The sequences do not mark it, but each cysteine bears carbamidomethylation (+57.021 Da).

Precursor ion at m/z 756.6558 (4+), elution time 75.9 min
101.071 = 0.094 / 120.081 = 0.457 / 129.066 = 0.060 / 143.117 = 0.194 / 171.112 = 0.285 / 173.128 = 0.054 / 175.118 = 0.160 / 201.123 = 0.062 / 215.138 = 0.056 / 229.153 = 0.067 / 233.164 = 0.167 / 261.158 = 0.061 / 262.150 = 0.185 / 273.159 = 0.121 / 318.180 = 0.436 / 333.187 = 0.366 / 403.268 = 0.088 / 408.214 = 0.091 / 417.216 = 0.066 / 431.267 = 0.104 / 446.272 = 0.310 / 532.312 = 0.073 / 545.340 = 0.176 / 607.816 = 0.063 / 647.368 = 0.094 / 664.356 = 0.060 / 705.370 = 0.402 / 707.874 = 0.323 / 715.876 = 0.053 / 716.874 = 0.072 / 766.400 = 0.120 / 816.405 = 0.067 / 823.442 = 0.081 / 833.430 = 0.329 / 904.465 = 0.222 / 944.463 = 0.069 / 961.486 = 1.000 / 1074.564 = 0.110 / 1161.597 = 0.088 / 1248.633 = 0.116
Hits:
- VAFITGGGTGLGKGMTTLLSSLGAQCVIASR | 0.99
Calculated mass: 3022.5944 Da | Bond coverage: 16 of 30 | From protein: 2,4-dienoyl-CoA reductase [(3E)-enoyl-CoA-producing], mitochondrial (DECR1, Q16698) | Residues: 61-91 | Neutral mass: 3022.594 Da | Stretches of unproven order: V1-A2, G6-L19
Peak identities:
961.486  y9
120.081  imm F
318.180  b3
705.370  y6
333.187  y3
833.430  y7
446.272  y4
171.112  b2
904.465  y8
143.117  a2
262.150  y2
545.340  y5
233.164  internal-FI-CO
175.118  y1
766.400  b17-H2O++
1248.633  y12
1074.564  y10
431.267  b4
101.071  imm Q
408.214  y7-H2O++
403.268  a4
1161.597  y11
532.312  b5
944.463  y9-NH3
816.405  y7-NH3
417.216  y7++
201.123  internal-LS
261.158  internal-FI
129.066  internal-GA
215.138  internal-IT
173.128  internal-LS-CO
715.876  b16-H2O++

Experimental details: The biological material was derived from Homo sapiens. Experimental condition: material: ejaculated spermatozoa. Proteolysis: trypsin. How were the ions fragmented? By HCD.